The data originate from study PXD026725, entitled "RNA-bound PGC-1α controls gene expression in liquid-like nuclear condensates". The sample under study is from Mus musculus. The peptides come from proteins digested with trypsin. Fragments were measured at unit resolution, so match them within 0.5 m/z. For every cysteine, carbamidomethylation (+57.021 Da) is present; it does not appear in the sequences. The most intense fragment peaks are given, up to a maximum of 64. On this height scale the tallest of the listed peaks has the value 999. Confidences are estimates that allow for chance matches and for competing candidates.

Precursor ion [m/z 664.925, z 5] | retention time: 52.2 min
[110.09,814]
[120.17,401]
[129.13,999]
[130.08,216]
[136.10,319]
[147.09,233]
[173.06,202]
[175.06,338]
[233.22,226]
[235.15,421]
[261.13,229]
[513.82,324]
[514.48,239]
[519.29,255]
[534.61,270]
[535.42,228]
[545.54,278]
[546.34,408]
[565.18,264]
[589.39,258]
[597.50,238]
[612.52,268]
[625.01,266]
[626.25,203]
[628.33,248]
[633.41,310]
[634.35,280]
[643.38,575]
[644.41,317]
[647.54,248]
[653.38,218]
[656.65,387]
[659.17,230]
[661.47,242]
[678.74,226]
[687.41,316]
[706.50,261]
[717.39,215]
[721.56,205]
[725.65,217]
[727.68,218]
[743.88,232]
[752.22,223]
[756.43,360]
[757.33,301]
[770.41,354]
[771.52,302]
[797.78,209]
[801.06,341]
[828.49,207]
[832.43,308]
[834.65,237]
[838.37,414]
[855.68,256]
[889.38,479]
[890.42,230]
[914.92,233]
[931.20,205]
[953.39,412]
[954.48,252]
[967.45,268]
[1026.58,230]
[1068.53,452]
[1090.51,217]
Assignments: immonium H at 110.09, y_1 at 175.06, y_4 at 519.29, b_17³⁺ at 612.52, y_5 at 634.35, b_6 at 643.38, b_6 isotope at 644.41, precursor-H2O⁵⁺ at 661.47, y_12²⁺ at 687.41, y_19³⁺ at 727.68, y_13²⁺ at 743.88, b_7 at 756.43, y_14²⁺ at 801.06, y_22³⁺ at 832.43, y_8 at 953.39, y_8 isotope at 954.48, y_18²⁺ at 1026.58, y_9 or y_19²⁺ at 1090.51
Rank 1: KANAEELASNLKQEGHNLGLLHGDM[Oxidation]DQSER
Estimated probability: 0.98
Modified residues: oxidation on M25; Theoretical neutral mass: 3319.5851 Da; Backbone bonds with an ion: 12 of 29; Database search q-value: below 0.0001; Protein match: ATP-dependent RNA helicase DDX42 (Ddx42, Q810A7); Location: 508-537; Organism: Mus musculus; Observed mass: 3319.589 Da; Stretches of unproven order: K1-E6, S9-L11, Q13-H16, G19-H22, G23-M25, Q27-E29